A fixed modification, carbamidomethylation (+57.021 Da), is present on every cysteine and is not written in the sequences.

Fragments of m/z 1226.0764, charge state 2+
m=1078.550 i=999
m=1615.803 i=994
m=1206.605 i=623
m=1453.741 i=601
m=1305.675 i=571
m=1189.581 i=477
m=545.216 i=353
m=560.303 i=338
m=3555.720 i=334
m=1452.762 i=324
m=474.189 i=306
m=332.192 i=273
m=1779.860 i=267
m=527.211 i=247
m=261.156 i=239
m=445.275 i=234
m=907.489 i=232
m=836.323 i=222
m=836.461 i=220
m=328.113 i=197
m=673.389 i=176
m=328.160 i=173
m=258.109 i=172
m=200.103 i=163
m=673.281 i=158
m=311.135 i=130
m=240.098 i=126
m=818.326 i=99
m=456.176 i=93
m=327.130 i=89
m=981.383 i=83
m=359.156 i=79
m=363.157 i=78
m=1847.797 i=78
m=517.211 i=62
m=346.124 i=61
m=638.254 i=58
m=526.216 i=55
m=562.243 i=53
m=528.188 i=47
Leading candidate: DTEQAQYYFVQGNAYLDLANK
Confidence: 0.99
Could also be: none
PTMs: none
Molecular formula: C110H159N27O37
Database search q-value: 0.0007
Protein: Tetratricopeptide repeat-containing protein (SAMN05444388_105333, A0A1M5PDG3)
Residues: 56-76
Protein's organism: Flavobacterium johnsoniae
Order taken from the database: D1-E3, G12-N13, N20-K21
Assignments: 1078.55 = y10 | 1615.80 = y14 | 1206.61 = y11 | 1305.68 = y12 | 1189.58 = y11-NH3 | 545.22 = b5 | 560.30 = y5 | 1452.76 = y13 | 474.19 = b4 | 332.19 = y3 | 527.21 = b5-H2O | 261.16 = y2 | 445.28 = y4 | 907.49 = y8 | 836.46 = y7 | 328.11 = b3-H2O | 673.39 = y6 | 328.16 = internal QAQ | 258.11 = internal EQ | 200.10 = internal QA | 673.28 = b6 | 240.10 = internal EQ-H2O | 818.33 = b7-H2O | 456.18 = b4-H2O | 981.38 = b8-H2O | 359.16 = internal TEQ | 346.12 = b3 | 528.19 = b5-NH3

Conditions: The sample was prepared from Flavobacterium johnsoniae. The digest was prepared with trypsin. Run on Q Exactive Plus. Peaks come from MaxQuant's processed lists, in which most multiply charged fragments are given as 1+.